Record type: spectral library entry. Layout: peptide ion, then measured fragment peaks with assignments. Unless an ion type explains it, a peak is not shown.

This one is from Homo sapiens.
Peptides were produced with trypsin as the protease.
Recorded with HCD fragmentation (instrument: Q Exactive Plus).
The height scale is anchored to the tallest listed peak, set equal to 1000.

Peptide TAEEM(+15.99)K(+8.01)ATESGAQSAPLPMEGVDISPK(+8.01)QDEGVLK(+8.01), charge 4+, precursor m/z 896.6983
'1857.9136' '101' [y17]
'1516.6288' '54' [b15]
'1500.7937' '106' [y14]
'1344.7446' '158' [y12]
'1230.5195' '118' [b12]
'1116.6189' '230' [y10]
'1113.5609' '102' [y21(2+)]
'1070.0500' '100' [y20(2+)]
'1034.5577' '785' [y19(2+)]
'1029.5962' '223' [y9]
'1015.4337' '123' [b9]
'986.0137' '93' [y18(2+)]
'929.4845' '1000' [y17(2+)]
'880.9439' '70' [y16(2+)]
'815.4251' '107' [y15(2+)]
'785.3515' '82' [b7]
'750.3214' '57' [b15-NH3(2+)]
'723.3105' '98' [b14(2+)]
'714.8088' '112' [b14-NH3(2+)]
'714.3220' '170' [b6]
'679.7995' '68' [b13(2+)]
'629.2574' '155' [internal PMEGVD]
'619.9924' '183' [y17(3+)]
'615.7657' '95' [b12(2+)]
'580.2499' '79' [b11(2+)]
'571.2399' '132' [b11-H2O(2+)]
'553.3372' '113' [y5]
'514.2283' '68' [internal PMEGV]
'431.1752' '65' [b4]
'344.1536' '76' [internal SGAQ]
'302.1333' '71' [b3]
'268.2085' '108' [y2]
Chance of being right: 0.99